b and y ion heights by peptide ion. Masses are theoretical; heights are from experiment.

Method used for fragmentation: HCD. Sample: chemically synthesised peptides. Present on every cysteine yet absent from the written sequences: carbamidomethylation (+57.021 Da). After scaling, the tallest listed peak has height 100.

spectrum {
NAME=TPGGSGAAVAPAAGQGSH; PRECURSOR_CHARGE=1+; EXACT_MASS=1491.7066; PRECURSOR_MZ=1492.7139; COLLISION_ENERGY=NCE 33
#;m/e;INTENSITY;annotation
1;156.077;7;y1
2;243.109;3;y2
3;300.130;8;y3
4;428.189;3;y4
5;485.210;18;y5
6;528.241;5;b7
7;556.247;21;y6
8;599.278;11;b8
9;627.284;7;y7
10;698.347;11;b9
11;724.337;100;y8
12;769.384;9;b10
13;795.374;42;y9
14;894.443;7;y10
15;937.474;2;b12
16;965.480;6;y11
17;1008.511;2;b13
18;1036.517;2;y12
19;1093.538;3;y13
20;1180.571;1;y14
21;1237.592;3;y15
22;1294.613;9;y16
23;1391.666;3;y17
}

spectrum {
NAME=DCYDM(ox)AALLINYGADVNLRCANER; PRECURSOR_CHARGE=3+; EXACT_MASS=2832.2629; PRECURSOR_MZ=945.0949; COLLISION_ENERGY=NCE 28
#;m/e;INTENSITY;annotation
1;175.119;11;y1
2;276.065;42;b2
3;439.128;6;b3
4;554.155;12;b4
5;566.288;24;y9++
6;687.831;14;y12++
7;701.191;6;b5
8;769.362;11;y13++
9;772.228;10;b6
10;826.384;53;y14++
11;843.265;10;b7
12;882.926;76;y15++
13;918.457;4;y7
14;939.468;100;y16++
15;956.349;6;b8
16;996.010;85;y17++
17;1031.529;85;y18++
18;1067.047;49;y19++
19;1069.433;4;b9
20;1131.569;10;y9
21;1140.565;18;y20++
22;1198.078;32;y21++
23;1279.610;22;y22++
}

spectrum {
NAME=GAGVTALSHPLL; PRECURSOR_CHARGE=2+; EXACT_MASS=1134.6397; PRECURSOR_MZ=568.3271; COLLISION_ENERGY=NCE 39
#;m/e;INTENSITY;annotation
1;129.066;43;b2
2;132.102;4;y1
3;186.087;100;b3
4;245.186;14;y2
5;285.156;12;b4
6;342.239;75;y3
7;386.203;5;b5
8;457.241;3;b6
9;479.298;18;y4
10;566.330;17;y5
11;679.414;16;y6
12;750.451;18;y7
13;851.499;32;y8
14;1007.588;4;y10
}

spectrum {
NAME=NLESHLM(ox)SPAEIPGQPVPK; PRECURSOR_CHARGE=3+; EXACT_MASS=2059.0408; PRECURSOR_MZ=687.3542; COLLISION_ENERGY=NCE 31
#;m/e;INTENSITY;annotation
1;147.113;5;y1
2;228.134;9;b2
3;244.166;28;y2
4;357.177;5;b3
5;361.713;35;y7++
6;418.255;1;y8++
7;440.287;16;y4
8;464.713;2;b8++
9;513.240;4;b9++
10;548.758;6;b10++
11;568.345;1;y5
12;581.268;5;b5
13;613.280;6;b11++
14;625.367;8;y6
15;694.352;7;b6
16;722.420;100;y7
17;835.504;6;y8
18;841.387;10;b7
19;916.964;1;y17++
20;928.419;15;b8
21;964.546;3;y9
22;1035.583;2;y10
23;1096.509;7;b10
24;1132.636;1;y11
25;1225.552;21;b11
26;1338.636;3;b12
}